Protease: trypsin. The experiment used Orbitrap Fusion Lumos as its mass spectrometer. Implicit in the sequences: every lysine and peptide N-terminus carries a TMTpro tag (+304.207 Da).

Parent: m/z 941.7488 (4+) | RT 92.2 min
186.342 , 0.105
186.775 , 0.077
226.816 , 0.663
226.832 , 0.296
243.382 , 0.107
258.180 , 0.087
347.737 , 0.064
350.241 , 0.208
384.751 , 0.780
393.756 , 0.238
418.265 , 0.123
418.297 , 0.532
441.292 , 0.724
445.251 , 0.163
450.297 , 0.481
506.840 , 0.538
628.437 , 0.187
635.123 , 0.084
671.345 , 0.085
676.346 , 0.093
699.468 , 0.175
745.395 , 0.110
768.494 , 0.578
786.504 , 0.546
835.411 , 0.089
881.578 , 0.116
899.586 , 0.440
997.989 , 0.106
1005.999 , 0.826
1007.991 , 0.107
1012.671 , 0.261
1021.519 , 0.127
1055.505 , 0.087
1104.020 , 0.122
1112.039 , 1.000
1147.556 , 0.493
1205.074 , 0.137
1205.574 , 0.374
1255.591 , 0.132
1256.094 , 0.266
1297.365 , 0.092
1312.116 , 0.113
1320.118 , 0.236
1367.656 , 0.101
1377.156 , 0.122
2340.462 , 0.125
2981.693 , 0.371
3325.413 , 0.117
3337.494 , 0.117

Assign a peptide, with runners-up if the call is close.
{"LPLASLLLETDAPDMPLNGFQGQPNRPEQAAR": "99%"}

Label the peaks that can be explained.
418.30: b_1; 445.25: y_4; 628.44: b_3; 671.35: y_6; 676.35: y_12(2+); 699.47: b_4; 768.49: b_5-18; 786.50: b_5; 835.41: y_15(2+); 881.58: b_6-18; 899.59: b_6; 1006.00: y_18(2+); 1012.67: b_7; 1021.52: y_9-17; 1112.04: y_20(2+); 1147.56: y_21(2+); 1205.07: y_22(2+); 1205.57: y_22(2+)+i; 1255.59: y_23(2+); 1256.09: y_23(2+)+i; 1320.12: y_24(2+); 1367.66: y_25-18(2+)

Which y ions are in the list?
y4, y6, y12, y15, y18, y20, y21, y22, y23 and y24.

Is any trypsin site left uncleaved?
No missed sites.

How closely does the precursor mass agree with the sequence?
The m/z calculates to 941.7495, so the error is -0.7 ppm.